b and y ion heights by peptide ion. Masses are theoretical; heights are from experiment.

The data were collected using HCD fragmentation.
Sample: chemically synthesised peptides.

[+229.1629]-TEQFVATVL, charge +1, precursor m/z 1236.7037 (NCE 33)
(231.1703,0.05) [y2]
(331.2179,0.22) [b1]
(332.2180,0.06) [y3]
(460.2605,0.46) [b2]
(588.3190,0.72) [b3]
(735.3875,0.89) [b4]
(834.4559,0.63) [b5]
(905.4930,0.40) [b6]
(906.4931,1.00) [y8]
(1006.5406,0.19) [b7]
(1105.6091,0.04) [b8]

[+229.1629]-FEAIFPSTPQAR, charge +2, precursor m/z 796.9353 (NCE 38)
(175.1190,0.47) [y1]
(246.1561,0.09) [y2]
(374.2146,0.02) [y3]
(377.2386,0.45) [b1]
(471.2674,0.32) [y4]
(506.2812,0.90) [b2]
(572.3151,0.07) [y5]
(577.3184,1.00) [b3]
(659.3471,0.05) [y6]
(690.4024,0.95) [b4]
(756.3999,0.68) [y7]
(837.4708,0.66) [b5]
(903.4683,0.44) [y8]
(934.5236,0.02) [b6]
(1016.5524,0.17) [y9]
(1021.5556,0.06) [b7]
(1087.5895,0.28) [y10]
(1122.6033,0.05) [b8]
(1216.6321,0.19) [y11]
(1418.7517,0.04) [b11]

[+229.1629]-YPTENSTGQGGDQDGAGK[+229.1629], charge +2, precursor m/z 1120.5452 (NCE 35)
(376.2757,0.19) [y1]
(393.2336,0.93) [b1]
(433.2972,0.33) [y2]
(490.2863,0.06) [b2]
(504.3343,0.09) [y3]
(561.3558,1.00) [y4]
(591.3340,0.07) [b3]
(676.3827,0.18) [y5]
(720.3766,0.14) [b4]
(804.4413,0.43) [y6]
(834.4195,0.16) [b5]
(919.4683,0.10) [y7]
(921.4515,0.06) [b6]
(924.4321,0.11) [y17++]
(976.4897,0.10) [y8]
(1022.4992,0.08) [b7]
(1033.5111,0.30) [y9]
(1079.5206,0.07) [b8]
(1161.5697,0.03) [y10]
(1207.5792,0.09) [b9]
(1218.5912,0.18) [y11]
(1264.6007,0.03) [b10]
(1319.6389,0.12) [y12]
(1321.6222,0.06) [b11]
(1406.6709,0.08) [y13]
(1436.6492,0.23) [b12]
(1520.7139,0.10) [y14]
(1679.7346,0.12) [b14]
(1847.8569,0.20) [y17]

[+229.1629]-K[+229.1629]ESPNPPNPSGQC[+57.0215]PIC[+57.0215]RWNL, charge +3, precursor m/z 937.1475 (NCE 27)
(246.1448,0.01) [y2]
(358.7390,0.08) [b2++]
(402.2550,0.09) [b3++]
(479.7500,0.02) [y7++]
(507.8029,0.67) [b5++]
(556.3292,0.37) [b6++]
(559.7653,0.03) [y8++]
(587.4281,0.02) [b1]
(588.3253,0.04) [y4]
(604.8556,0.04) [b7++]
(661.8771,0.55) [b8++]
(710.4034,0.02) [b9++]
(716.4707,0.03) [b2]
(744.3477,0.19) [y12++]
(748.3559,0.07) [y5]
(753.9195,0.08) [b10++]
(782.4302,0.03) [b11++]
(803.5027,0.09) [b3]
(846.4595,0.11) [b12++]
(861.4399,0.01) [y6]
(898.4220,1.00) [y15++]
(926.4748,0.15) [b13++]
(958.4927,0.15) [y7]
(1003.9698,0.03) [y17++]
(1014.5984,0.60) [b5]
(1031.5432,0.03) [b15++]
(1118.5234,0.05) [y8]
(1246.5819,0.01) [y9]
(1303.6034,0.05) [y10]
(1322.7468,0.07) [b8]
(1390.6355,0.02) [y11]
(1487.6882,0.10) [y12]
(1601.7312,0.02) [y13]
(1698.7839,0.03) [y14]

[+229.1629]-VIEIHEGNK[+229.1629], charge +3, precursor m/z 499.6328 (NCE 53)
(329.2386,1.00) [b1]
(376.2757,0.12) [y1]
(442.3227,0.63) [b2]
(490.3187,0.05) [y2]
(547.3401,0.16) [y3]
(571.3653,0.97) [b3]
(676.3827,0.08) [y4]
(684.4493,0.08) [b4]

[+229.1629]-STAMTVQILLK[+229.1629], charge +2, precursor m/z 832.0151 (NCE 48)
(317.2022,0.45) [b1]
(376.2757,0.79) [y1]
(418.2499,0.65) [b2]
(489.2870,1.00) [b3]
(489.3598,0.25) [y2]
(602.4438,0.19) [y3]
(620.3275,0.79) [b4]
(715.5280,0.05) [y4]
(721.3752,0.75) [b5]
(820.4436,0.25) [b6]
(948.5022,0.24) [b7]